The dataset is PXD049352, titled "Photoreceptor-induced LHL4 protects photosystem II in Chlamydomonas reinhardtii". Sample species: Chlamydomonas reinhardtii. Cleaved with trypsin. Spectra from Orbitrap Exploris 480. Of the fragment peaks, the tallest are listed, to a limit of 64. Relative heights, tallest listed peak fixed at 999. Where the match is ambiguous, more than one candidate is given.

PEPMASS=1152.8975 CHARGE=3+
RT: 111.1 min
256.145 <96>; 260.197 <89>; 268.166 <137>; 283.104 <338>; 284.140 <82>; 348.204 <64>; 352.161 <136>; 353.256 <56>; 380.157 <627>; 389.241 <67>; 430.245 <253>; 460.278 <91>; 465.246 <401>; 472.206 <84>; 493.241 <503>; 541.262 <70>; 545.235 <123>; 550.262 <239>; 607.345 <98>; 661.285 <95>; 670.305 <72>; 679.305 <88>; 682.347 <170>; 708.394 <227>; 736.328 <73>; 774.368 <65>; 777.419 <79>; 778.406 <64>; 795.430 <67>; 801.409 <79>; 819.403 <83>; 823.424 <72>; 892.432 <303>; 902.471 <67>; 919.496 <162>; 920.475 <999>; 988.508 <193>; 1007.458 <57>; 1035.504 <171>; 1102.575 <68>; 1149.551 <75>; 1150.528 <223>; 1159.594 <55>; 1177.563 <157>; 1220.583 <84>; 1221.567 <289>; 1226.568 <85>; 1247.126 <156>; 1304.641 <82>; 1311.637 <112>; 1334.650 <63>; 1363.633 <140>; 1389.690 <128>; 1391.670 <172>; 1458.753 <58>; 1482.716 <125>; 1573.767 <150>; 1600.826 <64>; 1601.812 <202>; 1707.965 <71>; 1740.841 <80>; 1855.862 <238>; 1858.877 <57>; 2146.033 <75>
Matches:
1) AN(-nh3)GGPLGEGLDPLHPGGAFDPLGLADDPDTFAELK, likely, 70%
Fragment annotation:
260.197	y2
268.166	internal GPL
283.104	b4
348.204	internal PLH
352.161	a5
380.157	b5
389.241	y3
460.278	y4
465.246	a6
493.241	b6
545.235	internal PGGAFD
550.262	b7
607.345	y5
661.285	internal PDTFAE
679.305	b8
708.394	y6
736.328	b9
801.409	y15 2+
823.424	y7
902.471	y8-H2O
920.475	y8
1035.504	y9
1150.528	y10
1221.567	y11
1247.126	y24 2+
1304.641	y25 2+
1311.637	b14
1334.650	y12
1389.690	y27 2+
1391.670	y13
1482.716	y29 2+
1601.812	y15
1740.841	b19
1855.862	b20
2146.033	y21